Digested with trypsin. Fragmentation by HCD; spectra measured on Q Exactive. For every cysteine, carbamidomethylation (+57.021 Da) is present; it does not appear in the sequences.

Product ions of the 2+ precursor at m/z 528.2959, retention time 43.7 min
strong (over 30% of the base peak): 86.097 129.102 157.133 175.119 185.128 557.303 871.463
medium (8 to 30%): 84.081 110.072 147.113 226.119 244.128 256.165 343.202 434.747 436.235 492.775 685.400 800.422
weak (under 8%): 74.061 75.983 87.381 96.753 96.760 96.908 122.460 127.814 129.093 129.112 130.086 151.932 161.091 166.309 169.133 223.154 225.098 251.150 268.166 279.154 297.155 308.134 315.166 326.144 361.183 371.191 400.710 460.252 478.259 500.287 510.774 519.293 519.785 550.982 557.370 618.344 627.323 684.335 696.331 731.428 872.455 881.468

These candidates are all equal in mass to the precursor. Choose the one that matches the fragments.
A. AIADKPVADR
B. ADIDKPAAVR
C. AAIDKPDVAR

Answer: A (AIADKPVADR). Matched b and y ion counts: 16 for A, 3 for B and 12 for C.

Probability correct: 99%
Ions assigned: 175.119 y1, 361.183 y3, 460.252 y4, 557.303 y5, 279.154 y5 2+, 685.400 y6, 343.202 y6 2+, 800.422 y7, 400.710 y7 2+, 871.463 y8, 436.235 y8 2+, 492.775 y9 2+, 185.128 b2, 256.165 b3, 371.191 b4, 881.468 b9, 157.133 a2, 519.293 p-H2O 2+, 519.785 p-NH3 2+, 244.128 int. DK, 268.166 int. PVA, 315.166 int. ADK, 84.081 Imm-K-NH3, 86.097 Imm-L/I, 129.112 Imm-R
Probable second peptide in the scan: TSHIEQTIK [z=2] - 147.113 y1, 326.144 b3, 618.344 y5, 696.331 b6, 731.428 y6